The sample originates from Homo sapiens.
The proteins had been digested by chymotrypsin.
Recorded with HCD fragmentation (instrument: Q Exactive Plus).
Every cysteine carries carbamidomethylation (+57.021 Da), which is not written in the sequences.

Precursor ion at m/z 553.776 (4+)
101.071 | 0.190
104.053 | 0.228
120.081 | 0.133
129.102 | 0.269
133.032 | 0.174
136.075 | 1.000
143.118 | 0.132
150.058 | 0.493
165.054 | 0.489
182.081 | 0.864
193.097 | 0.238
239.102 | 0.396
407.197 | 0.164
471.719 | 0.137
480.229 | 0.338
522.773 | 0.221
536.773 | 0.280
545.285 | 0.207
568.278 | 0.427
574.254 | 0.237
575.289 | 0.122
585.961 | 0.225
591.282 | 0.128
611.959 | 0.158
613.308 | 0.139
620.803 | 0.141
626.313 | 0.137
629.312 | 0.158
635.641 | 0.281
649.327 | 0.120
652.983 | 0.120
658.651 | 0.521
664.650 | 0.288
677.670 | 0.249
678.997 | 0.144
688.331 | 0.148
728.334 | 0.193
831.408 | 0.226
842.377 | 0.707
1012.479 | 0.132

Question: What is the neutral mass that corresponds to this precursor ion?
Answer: Using (m/z − 1.00728) × 4, the mass is 2211.075 Da.

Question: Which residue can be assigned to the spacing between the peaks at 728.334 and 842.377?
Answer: Taking the difference yields 114.043, in agreement with asparagine (N), residue mass 114.043.

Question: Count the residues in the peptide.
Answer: It contains 19 residues.

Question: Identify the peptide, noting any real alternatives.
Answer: SRSNEKEQLQGLNDRFAGY
Conf.: very strong
Competing matches: -

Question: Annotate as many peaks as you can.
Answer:
101.071: Imm-Q
120.081: Imm-F
136.075: Imm-Y
182.081: y1
239.102: y2
407.197: b7-H2O^2
471.719: b8-NH3^2
480.229: b8^2
536.773: b9^2
574.254: b5
585.961: b15^3
613.308: y5
620.803: b11-NH3^2
629.312: b11^2
677.670: b18^3
728.334: y6
842.377: y7
1012.479: y9

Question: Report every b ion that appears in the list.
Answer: b5, b8, b9, b11, b15 and b18.

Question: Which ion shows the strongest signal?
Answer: At m/z 136.075: Imm-Y, corresponding to the immonium ion of tyrosine.

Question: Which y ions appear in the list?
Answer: y1, y2, y5, y6, y7 and y9.